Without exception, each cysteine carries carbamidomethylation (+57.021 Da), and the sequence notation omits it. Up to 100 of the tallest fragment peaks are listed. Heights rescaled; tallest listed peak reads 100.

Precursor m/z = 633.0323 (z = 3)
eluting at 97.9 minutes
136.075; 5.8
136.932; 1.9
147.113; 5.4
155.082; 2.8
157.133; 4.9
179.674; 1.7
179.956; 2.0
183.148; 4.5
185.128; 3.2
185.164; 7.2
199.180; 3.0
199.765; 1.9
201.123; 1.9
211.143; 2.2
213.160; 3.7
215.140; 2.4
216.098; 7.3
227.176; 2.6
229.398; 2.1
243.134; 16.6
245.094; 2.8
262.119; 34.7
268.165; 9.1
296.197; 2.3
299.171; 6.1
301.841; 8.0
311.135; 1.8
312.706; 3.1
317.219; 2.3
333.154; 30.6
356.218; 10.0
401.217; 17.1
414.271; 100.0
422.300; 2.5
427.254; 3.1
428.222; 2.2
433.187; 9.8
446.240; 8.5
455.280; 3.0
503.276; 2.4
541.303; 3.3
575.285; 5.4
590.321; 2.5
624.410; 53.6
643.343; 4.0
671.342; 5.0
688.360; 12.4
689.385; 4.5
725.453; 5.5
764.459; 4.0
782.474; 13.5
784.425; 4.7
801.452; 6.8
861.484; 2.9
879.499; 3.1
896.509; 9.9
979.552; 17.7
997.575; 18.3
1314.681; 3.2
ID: FNAIIELVTNGTPIPGIK - 99%
Elemental formula: C88H145N21O25; Mass error: +1.6 ppm; Bonds covered: 13 of 17; Protein: Uncharacterized protein (SMACR_02451, A0A8S8ZND1); Neutral mass: 1896.075 Da
Marked peaks: 147.113 = y1 | 317.219 = y3 | 414.271 = y4 | 624.410 = y6 | 312.706 = y6^2 | 725.453 = y7 | 782.474 = y8 | 896.509 = y9 | 997.575 = y10 | 262.119 = b2 | 333.154 = b3 | 446.240 = b4 | 688.360 = b6 | 801.452 = b7 | 764.459 = y8-H2O | 879.499 = y9-NH3 | 979.552 = y10-H2O | 245.094 = b2-NH3 | 428.222 = b4-H2O | 541.303 = b5-H2O | 671.342 = b6-NH3 | 784.425 = b7-NH3 | 155.082 = PG internal | 157.133 = AI-CO internal | 183.148 = PI-CO internal | 185.128 = AI internal | 185.164 = LV-CO internal | 199.180 = II-CO internal | 201.123 = VT internal | 211.143 = PI internal | 213.160 = LV internal | 215.140 = IE-CO internal | 216.098 = TN internal | 227.176 = II internal | 243.134 = IE internal | 268.165 = IPG internal | 299.171 = NAI internal | 356.218 = IIE internal | 427.254 = AIIE internal

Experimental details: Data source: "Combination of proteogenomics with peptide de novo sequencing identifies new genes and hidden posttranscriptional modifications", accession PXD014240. The material is from Sordaria macrospora. The proteins underwent trypsin digestion.